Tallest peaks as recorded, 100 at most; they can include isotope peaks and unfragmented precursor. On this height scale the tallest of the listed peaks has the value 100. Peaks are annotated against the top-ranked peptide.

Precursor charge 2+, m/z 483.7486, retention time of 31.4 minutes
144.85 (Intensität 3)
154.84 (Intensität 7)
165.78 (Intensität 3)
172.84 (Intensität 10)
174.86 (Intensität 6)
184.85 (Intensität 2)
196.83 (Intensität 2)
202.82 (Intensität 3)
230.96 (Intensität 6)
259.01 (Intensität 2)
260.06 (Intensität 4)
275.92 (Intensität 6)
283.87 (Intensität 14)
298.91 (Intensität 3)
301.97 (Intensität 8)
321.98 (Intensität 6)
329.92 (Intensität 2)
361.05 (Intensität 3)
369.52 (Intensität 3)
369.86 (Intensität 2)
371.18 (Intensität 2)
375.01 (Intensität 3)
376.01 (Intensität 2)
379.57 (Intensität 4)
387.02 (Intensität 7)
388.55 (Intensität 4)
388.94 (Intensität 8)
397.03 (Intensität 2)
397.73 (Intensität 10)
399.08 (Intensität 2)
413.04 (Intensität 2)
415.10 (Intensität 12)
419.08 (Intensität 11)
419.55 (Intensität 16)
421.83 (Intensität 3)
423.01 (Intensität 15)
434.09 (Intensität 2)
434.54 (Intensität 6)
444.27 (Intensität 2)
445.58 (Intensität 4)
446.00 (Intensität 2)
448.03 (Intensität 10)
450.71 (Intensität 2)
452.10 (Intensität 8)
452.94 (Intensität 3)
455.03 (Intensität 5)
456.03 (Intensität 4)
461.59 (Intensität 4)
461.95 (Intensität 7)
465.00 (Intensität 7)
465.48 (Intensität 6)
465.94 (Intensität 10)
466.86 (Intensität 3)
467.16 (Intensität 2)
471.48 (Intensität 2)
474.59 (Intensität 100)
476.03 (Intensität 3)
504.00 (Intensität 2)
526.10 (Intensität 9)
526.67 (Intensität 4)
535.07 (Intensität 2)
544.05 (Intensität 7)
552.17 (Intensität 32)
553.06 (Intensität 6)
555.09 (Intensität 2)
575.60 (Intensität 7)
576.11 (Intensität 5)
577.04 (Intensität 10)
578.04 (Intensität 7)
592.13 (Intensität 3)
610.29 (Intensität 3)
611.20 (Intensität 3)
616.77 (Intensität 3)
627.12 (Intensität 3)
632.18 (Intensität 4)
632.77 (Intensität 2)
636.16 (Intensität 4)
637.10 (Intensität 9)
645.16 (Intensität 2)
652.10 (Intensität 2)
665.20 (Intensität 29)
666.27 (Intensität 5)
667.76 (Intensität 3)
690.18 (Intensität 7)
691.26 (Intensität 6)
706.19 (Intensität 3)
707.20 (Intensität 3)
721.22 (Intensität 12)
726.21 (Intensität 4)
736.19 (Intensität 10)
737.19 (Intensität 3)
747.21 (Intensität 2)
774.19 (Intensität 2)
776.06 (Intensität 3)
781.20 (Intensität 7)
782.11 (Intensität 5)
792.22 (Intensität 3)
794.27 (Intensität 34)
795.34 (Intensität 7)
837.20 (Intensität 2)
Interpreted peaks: 321.98 [y2 +FR], 423.01 [y3 +T], 552.17 [y4 +E], 665.20 [y5 +I], 794.27 [y6 +E], 397.73 [y6++], 448.03 [y7++ +T], 172.84 [b2 +AT], 301.97 [b3 +E], 415.10 [b4 +I], 544.05 [b5 +E], 645.16 [b6 +T], 792.22 [b7 +F], 535.07 [y4-NH3], 283.87 [b3-H2O], 397.03 [b4-H2O], 526.10 [b5-H2O], 627.12 [b6-H2O], 774.19 [b7-H2O], 474.59 [precursor-H2O++], 553.06 [y4 isotope], 666.27 [y5 isotope], 795.34 [y6 isotope]
Suggested sequence: ATEIETFR
P(correct): 99%
Modified residues: none
Elemental formula: C42H67N11O15
Precursor error: +0.9 ppm
Cleavages seen: 7 of 7
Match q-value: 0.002

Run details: The sample under study is from Rhizobium cf. leguminosarum. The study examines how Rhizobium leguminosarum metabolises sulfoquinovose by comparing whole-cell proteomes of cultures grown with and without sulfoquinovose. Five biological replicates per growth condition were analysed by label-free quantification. The sample: material: whole cell lysate; treatment: sulfoquinovose. Digestion enzyme: trypsin. Mass spectrometer LTQ Orbitrap Elite, fragmentation CID. Fragments were measured at unit resolution, so match them within 0.5 m/z.